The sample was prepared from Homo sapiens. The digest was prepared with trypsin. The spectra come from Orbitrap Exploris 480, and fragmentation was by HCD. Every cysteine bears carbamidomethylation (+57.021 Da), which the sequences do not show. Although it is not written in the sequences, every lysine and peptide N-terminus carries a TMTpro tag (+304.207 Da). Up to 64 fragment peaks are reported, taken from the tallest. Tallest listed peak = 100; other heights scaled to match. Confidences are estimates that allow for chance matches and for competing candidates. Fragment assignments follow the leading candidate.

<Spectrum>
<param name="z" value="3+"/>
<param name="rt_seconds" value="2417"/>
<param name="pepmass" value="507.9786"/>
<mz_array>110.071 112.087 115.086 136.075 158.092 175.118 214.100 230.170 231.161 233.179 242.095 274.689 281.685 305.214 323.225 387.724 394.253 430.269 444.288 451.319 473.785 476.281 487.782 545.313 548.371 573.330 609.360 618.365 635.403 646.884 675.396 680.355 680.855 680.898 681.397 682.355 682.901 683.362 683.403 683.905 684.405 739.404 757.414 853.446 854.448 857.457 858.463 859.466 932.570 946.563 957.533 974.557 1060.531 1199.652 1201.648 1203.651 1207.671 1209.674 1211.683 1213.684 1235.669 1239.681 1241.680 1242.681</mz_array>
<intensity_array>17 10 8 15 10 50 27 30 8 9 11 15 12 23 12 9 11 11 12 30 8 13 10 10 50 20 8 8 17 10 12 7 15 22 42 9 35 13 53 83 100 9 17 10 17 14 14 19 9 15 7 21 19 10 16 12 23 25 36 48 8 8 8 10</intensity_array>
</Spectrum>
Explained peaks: 451.32 (y1), 548.37 (y2), 274.69 (y2^2+), 635.40 (y3), 932.57 (y6), 231.16 (b1^2+), 387.72 (b4^2+), 974.56 (b6), 487.78 (b6^2+), 573.33 (b2-NH3), 757.41 (b4-NH3), 957.53 (b6-NH3), 946.56 (a6), 112.09 (imm. R-NH3), 305.21 (cleaved tag)
First choice: REPSLSPK
Reliability: very strong
Theoretical neutral mass: 1520.9172 Da
Precursor mass error: -2.1 ppm
Intensity explained: 21%
Cleavages seen: 6 of 7
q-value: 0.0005
Protein match: Complement decay-accelerating factor (CD55, P08174)
Residues the ladder does not order: P3-S4